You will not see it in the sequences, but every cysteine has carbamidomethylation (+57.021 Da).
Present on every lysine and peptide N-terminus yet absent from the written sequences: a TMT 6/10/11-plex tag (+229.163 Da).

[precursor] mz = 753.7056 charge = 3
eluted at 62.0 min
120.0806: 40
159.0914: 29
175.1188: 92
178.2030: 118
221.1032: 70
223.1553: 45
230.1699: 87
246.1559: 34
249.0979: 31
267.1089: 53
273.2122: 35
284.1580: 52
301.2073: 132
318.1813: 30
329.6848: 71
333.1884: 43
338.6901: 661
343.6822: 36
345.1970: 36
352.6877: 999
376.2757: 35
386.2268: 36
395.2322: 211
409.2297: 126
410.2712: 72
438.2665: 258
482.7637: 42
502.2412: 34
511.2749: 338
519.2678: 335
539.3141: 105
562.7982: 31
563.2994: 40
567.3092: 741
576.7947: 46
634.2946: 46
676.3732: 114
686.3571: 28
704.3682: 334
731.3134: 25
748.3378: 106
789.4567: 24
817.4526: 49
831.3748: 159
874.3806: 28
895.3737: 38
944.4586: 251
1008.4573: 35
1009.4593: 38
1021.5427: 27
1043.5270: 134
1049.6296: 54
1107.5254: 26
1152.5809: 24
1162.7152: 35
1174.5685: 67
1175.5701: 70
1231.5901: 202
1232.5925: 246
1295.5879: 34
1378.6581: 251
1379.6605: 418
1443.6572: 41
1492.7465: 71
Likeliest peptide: AHEHIFGMVLM[Oxidation]NDWSAR (high, 99%)
Formula: C97[13C]4H152N27[15N]O27S2
Monoisotopic mass: 2258.0928 Da
Precursor mass error: +1.0 ppm
Bonds covered: 16 of 16
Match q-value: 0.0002
Taxon: Mus musculus
Ions assigned:
352.6877: b4 2+
567.3092: b3
1379.6605: y12-CH4SO iso1
511.2749: b7 2+
519.2678: y4
704.3682: b4
438.2665: b2
1378.6581: y12-CH4SO
944.4586: y8-CH4SO
1232.5925: y11-CH4SO iso1
1231.5901: y11-CH4SO
831.3748: y7-CH4SO
1043.5270: y9-CH4SO
301.2073: b1
409.2297: b5 2+
676.3732: a4
748.3378: y6
539.3141: a3
175.1188: y1
230.1699: intact tag
410.2712: a2
1175.5701: y10-CH4SO iso1
1174.5685: y10-CH4SO
267.1089: internal HE
284.1580: b3 2+
817.4526: b5
576.7947: b8 2+
634.2946: y5
333.1884: y3
482.7637: b6 2+
120.0806: immonium F
895.3737: y7
1009.4593: y8 iso1
343.6822: b4-H2O 2+
1008.4573: y8
273.2122: a1
502.2412: y4-NH3
1295.5879: y11
246.1559: y2
249.0979: internal HE-H2O
318.1813: internal IFG
159.0914: immonium W
686.3571: b4-H2O
1021.5427: b7
1107.5254: y9
731.3134: y6-NH3
1152.5809: b8
789.4567: a5

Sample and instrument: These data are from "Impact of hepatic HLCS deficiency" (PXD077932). Source organism: Mus musculus. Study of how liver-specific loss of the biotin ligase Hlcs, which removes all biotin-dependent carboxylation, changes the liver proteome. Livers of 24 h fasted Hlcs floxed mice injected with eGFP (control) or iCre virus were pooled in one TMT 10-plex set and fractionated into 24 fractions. Recorded for this sample: run type: fraction series; material: liver; genotype: Hlcs floxed; time: 24 h fasted; tmt mix: eGFP-injected control and iCre-injected Hlcs liver knockout; fraction: 10. Digestion enzyme: trypsin. Spectra from Orbitrap Fusion Lumos, fragmentation method HCD.